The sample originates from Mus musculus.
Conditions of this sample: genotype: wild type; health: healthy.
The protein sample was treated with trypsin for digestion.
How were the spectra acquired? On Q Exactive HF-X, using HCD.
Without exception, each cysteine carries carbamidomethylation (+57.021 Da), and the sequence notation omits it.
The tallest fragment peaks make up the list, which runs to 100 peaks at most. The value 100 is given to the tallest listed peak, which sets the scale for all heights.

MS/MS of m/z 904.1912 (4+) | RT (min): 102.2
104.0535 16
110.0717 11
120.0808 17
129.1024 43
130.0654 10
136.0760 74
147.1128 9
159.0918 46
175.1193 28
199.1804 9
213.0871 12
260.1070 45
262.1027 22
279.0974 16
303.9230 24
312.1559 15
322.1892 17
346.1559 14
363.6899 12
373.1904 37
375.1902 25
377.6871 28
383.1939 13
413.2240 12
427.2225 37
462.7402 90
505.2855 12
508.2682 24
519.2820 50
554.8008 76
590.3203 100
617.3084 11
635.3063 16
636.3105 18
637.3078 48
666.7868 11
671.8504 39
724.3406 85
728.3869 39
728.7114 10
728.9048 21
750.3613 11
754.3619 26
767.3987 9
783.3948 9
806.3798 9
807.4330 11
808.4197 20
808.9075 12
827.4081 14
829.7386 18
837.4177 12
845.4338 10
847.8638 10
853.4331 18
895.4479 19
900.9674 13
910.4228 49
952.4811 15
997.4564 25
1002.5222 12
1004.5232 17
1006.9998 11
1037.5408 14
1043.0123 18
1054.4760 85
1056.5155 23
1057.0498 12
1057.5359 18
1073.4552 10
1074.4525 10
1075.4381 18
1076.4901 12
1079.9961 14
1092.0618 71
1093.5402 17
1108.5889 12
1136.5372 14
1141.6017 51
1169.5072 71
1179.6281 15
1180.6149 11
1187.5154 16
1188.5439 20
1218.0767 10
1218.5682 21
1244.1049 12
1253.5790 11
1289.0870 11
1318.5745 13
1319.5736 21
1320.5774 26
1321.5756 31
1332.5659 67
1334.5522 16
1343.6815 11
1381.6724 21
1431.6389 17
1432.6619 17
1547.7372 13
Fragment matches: 110.0717: imm. H; 120.0808: imm. F; 136.0760: imm. Y; 159.0918: imm. W; 175.1193: y1; 213.0871: internal PD; 279.0974: internal YD; 312.1559: internal PDV; 322.1892: y2; 346.1559: internal CGK; 377.6871: b7^2; 383.1939: internal PDVA; 427.2225: b8^2; 462.7402: b9^2; 508.2682: y3; 519.2820: b10^2; 554.8008: b11^2; 590.3203: b12^2; 617.3084: b6; 637.3078: y4; 666.7868: y10^2; 671.8504: b13^2; 724.3406: y5; 728.3869: b14^2; 754.3619: b7; 808.4197: b15^2; 853.4331: b8; 900.9674: b17^2; 910.4228: y6; 997.4564: y7; 1006.9998: b19^2; 1054.4760: y8; 1079.9961: y18^2; 1092.0618: b21^2; 1108.5889: b11; 1136.5372: y19^2; 1141.6017: b22^2; 1169.5072: y9; 1179.6281: b12; 1218.0767: y20^2; 1218.5682: y20^2 iso1; 1253.5790: y21^2; 1289.0870: y22^2; 1332.5659: y10; 1343.6815: b26-H2O^2; 1431.6389: y11
Call: KGVTACHVALAAYLCGKPDVAVYDGSWSEWFR, secure, 99%
Elemental formula: C164H241N43O46S2 | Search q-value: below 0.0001 | From protein: Thiosulfate sulfurtransferase (Tst, P52196) | Position in protein: 250-281 | Protein's organism: Mus musculus | Stretches of unproven order: K1-C6, G16-K17, P18-D19, V20-A21